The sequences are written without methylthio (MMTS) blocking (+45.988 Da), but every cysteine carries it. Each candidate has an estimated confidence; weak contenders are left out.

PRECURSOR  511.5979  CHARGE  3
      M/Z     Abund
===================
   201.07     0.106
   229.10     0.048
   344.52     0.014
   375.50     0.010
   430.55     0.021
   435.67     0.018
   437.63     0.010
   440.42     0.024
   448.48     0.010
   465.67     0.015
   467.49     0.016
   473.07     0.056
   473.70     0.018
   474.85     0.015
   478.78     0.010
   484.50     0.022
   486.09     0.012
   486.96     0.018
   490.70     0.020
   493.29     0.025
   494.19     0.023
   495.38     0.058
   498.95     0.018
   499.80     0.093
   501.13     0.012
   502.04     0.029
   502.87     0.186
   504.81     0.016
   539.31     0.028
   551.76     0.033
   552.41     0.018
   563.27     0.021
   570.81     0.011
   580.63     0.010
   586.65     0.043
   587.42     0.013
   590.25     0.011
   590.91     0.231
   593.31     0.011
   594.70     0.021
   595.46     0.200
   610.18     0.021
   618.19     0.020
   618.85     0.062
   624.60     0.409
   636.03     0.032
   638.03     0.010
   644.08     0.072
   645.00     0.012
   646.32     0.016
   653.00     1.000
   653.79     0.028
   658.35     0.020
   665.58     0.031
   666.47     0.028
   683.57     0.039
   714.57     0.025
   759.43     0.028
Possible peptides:
#1 DLDSLEHLAVQHR | firm
Elemental formula: C65H105N21O22; Precursor mass error: -1.6 ppm; Bond coverage: 6 of 12; Protein's organism: Bemisia tabaci; Residues the ladder does not order: D1-L2, E6-A9, Q11-R13
Explained peaks:
653.00  y11++
595.46  y10++
201.07  a2
495.38  y8++
229.10  b2
551.76  y9++
539.31  y4
440.42  y3

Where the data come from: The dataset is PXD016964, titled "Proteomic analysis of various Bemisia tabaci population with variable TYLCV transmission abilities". The origin of the sample is Bemisia tabaci. The sample: material: whole adult insects; medium: cotton seedlings. The sample was digested using trypsin. Measurements were performed with LTQ Orbitrap Velos as the instrument. The fragment scans are low resolution (about ±0.5 m/z).